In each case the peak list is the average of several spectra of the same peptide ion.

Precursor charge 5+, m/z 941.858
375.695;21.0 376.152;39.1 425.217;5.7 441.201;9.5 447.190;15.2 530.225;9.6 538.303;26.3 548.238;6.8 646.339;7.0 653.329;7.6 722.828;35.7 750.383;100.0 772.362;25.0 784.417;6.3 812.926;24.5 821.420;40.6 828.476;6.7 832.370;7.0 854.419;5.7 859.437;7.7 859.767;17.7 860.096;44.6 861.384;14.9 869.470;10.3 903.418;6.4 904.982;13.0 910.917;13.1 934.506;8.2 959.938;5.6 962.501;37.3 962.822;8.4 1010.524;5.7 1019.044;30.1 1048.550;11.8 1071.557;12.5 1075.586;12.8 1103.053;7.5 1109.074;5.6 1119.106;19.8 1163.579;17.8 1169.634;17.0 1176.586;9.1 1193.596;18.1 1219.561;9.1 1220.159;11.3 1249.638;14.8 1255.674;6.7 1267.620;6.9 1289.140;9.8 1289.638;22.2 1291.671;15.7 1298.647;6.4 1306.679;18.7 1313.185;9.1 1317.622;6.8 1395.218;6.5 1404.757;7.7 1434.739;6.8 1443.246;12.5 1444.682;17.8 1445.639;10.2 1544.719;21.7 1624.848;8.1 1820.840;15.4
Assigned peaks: 425.217: y3 +SYR, 538.303: y4 +L, 653.329: y5 +D, 750.383: y6 +P, 375.695: y6(2+), 821.420: y7 +A, 934.506: y8 +L, 1048.550: y9 +N, 1163.579: y10 +D, 1291.671: y11 +K, 646.339: y11(2+), 1404.757: y12 +I, 784.417: y13(2+) +Y, 1624.848: y14 +G, 812.926: y14(2+), 869.470: y15(2+) +L, 904.982: y16(2+) +A, 962.501: y17(2+) +D, 1019.044: y18(2+) +L, 1075.586: y19(2+) +L, 1119.106: y20(2+) +S, 1169.634: y21(2+) +T, 1220.159: y22(2+) +T, 1255.674: y23(2+) +A, 1313.185: y24(2+) +D, 1443.246: y26(2+) +PY, 861.384: b15(2+), 1820.840: b16 +V, 910.917: b16(2+), 1010.524: y18-NH3(2+), 1434.739: y26-NH3(2+), 376.152: internal-PYD, 441.201: internal-PEVD, 447.190: internal-PYDA, 548.238: internal-PYDAT
Leading candidate: YNPEVDTAPHSAFYEVPYDATTSLLDALGYIKDNLAPDLSYR
Confidence: very high, 99%
Theoretical neutral mass: 4704.2548 Da
Intensity explained: 62%
Bond coverage: 24 of 41
Protein match: Fumarate reductase iron-sulfur subunit (frdB, P0AC47)
Protein positions: 14-55

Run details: The biological material was derived from Escherichia coli. Precursor fragmentation: HCD.